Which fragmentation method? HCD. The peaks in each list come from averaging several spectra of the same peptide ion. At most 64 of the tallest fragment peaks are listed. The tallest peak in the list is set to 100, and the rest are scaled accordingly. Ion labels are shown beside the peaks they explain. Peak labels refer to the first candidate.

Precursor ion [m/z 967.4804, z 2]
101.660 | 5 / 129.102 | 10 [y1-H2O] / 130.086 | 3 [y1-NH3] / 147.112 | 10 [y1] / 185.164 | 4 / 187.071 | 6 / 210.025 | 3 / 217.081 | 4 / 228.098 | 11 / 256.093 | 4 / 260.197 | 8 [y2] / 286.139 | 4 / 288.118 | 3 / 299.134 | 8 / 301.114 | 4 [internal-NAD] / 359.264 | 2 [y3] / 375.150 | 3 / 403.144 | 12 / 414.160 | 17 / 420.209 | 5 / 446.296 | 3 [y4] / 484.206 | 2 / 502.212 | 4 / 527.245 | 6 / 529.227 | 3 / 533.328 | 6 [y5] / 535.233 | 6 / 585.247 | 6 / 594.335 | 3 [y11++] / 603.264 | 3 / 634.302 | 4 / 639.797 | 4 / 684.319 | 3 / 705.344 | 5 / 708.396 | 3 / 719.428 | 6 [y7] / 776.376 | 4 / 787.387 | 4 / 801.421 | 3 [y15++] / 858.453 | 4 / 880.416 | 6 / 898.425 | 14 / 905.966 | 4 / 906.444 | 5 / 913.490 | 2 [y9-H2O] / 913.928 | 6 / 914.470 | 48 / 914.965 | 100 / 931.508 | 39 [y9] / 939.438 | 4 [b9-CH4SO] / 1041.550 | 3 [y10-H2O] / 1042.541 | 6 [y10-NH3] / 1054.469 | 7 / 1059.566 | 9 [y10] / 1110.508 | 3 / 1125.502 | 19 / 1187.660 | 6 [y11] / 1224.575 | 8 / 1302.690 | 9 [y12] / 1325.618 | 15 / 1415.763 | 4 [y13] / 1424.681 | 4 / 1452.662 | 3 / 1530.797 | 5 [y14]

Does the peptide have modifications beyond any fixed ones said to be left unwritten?
Yes. Reportable: oxidation on M1.

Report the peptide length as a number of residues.
18 residues long.

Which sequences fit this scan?
1. M[Oxidation]ANADLDKQPDSVSSVLK [confident, 99%]